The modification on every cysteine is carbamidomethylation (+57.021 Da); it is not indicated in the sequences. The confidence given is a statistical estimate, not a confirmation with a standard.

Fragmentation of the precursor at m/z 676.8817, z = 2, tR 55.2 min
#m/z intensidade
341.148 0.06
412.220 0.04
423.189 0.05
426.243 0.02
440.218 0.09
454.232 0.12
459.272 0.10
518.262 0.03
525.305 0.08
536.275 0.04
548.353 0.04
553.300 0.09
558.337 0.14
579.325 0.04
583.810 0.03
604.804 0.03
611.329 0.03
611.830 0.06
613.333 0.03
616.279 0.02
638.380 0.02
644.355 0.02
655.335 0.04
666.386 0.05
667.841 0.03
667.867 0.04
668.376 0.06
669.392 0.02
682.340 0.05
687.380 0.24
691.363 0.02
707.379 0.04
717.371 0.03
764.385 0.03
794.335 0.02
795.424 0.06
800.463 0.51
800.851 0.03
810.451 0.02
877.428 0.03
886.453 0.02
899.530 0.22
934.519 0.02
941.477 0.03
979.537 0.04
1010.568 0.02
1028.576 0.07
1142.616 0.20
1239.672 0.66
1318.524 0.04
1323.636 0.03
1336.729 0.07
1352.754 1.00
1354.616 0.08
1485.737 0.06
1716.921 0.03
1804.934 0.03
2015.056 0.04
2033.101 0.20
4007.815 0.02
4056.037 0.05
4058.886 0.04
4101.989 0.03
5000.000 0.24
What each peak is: {"341.148": "internal-PNE", "440.218": "internal-PNEV", "454.232": "b(4)", "459.272": "y(5)", "525.305": "a(5)", "536.275": "b(5)-NH3", "553.300": "b(5)", "558.337": "y(6)", "611.329": "y(12)-H2O++", "611.830": "y(12)-NH3++", "666.386": "b(6)", "667.867": "parent-H2O++", "668.376": "parent-NH3++", "682.340": "internal-PNEVLE", "687.380": "y(7)", "795.424": "b(7)", "800.463": "y(8)", "899.530": "y(9)", "1010.568": "y(10)-H2O", "1028.576": "y(10)", "1142.616": "y(11)", "1239.672": "y(12)", "1352.754": "parent"}
ID: LPNEVLEVGGGLR
Reliability: very high
Mods: none | Calculated monoisotopic mass: 1351.7460 Da | Precursor mass error: +2.1 ppm | Measured neutral mass: 1351.749 Da | Residues the ladder does not order: G9-R13

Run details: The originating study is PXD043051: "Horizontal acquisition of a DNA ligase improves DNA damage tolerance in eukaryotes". The biological material was derived from Adineta vaga. Sample conditions: material: whole animal soluble protein extract. Peptides were generated by digestion with trypsin. Spectra from timsTOF Pro.